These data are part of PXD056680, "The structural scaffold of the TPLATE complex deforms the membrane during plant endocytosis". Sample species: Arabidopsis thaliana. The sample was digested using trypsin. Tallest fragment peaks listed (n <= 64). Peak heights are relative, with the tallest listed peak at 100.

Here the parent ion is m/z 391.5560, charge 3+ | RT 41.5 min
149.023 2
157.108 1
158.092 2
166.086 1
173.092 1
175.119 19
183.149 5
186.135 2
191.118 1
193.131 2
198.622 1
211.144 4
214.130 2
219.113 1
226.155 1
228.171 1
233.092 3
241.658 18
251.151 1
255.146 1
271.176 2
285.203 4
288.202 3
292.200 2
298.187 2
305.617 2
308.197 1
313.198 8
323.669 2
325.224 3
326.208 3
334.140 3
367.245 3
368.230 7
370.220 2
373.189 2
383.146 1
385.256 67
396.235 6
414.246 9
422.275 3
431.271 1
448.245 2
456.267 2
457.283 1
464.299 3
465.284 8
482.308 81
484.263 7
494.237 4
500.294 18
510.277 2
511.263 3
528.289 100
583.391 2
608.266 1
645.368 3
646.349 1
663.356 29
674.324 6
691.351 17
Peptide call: [Carbamidomethyl]-RVTNYPPIR, 0.90
Modified residues: carbamidomethylation on the N-terminus
Formula: C52H85N17O14
Precursor error: -0.0 ppm
Neutral mass: 1171.646 Da
Order taken from the database: none
What each peak is: y1-H2O at 157.108; y1-NH3 at 158.092; y1 at 175.119; int(PI-CO) at 183.149; a1 at 186.135; y3^2 at 193.131; b3-H2O^2 at 198.622; int(PI) at 211.144; b1 at 214.130; y4^2 at 241.658; y2-NH3 at 271.176; a2 at 285.203; y2 at 288.202; int(PPI) at 308.197; b2 at 313.198; y3-H2O at 367.245; y3-NH3 at 368.230; y3 at 385.256; b3-H2O at 396.235; b3 at 414.246; y4-H2O at 464.299; y4-NH3 at 465.284; y4 at 482.308; a4 at 500.294; b4-H2O at 510.277; b4-NH3 at 511.263; b4 at 528.289; y5 at 645.368; a5 at 663.356; b5-NH3 at 674.324; b5 at 691.351